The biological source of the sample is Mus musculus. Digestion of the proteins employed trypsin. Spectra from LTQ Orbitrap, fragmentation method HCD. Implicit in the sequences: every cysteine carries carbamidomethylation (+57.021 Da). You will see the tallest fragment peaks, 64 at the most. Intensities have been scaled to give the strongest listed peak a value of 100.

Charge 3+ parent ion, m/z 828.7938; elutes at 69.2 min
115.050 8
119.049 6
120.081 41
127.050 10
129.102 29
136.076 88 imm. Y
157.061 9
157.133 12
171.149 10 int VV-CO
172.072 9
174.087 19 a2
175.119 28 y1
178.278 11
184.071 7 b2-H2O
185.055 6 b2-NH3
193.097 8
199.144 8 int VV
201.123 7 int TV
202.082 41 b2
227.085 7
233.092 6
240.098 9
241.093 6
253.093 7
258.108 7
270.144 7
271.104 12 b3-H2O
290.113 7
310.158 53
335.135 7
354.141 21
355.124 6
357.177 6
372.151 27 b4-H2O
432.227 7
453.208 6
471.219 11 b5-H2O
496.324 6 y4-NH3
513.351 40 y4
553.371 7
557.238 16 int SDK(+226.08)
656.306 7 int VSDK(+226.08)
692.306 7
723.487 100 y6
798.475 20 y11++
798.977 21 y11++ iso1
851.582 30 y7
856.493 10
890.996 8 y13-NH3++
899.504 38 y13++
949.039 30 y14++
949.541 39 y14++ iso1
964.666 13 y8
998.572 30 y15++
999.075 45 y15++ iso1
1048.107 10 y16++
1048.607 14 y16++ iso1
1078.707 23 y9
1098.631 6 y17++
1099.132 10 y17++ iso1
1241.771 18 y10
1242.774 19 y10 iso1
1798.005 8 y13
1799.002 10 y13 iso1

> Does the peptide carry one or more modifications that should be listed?
Yes, namely biotinylation on K10.

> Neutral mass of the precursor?
Multiplying (m/z − 1.00728) by 3 gives a neutral mass of 2483.360 Da.

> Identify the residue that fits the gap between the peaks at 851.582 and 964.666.
For a gap of 113.084, the match is leucine or isoleucine (L/I), with residue mass 113.084.

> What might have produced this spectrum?
NSSTVVVSDK(+226.08)YNLKPIPLKR
Match confidence: good, 90%

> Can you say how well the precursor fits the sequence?
Error +1.0 ppm vs. calculated m/z 828.7929.

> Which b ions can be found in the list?
b2.

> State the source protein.
Serine/threonine-protein phosphatase 1 regulatory subunit 10 (Ppp1r10, Q80W00), residues 226 to 245.

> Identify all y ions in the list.
y1, y4, y6, y7, y8, y9, y10, y11, y13, y14, y15, y16 and y17.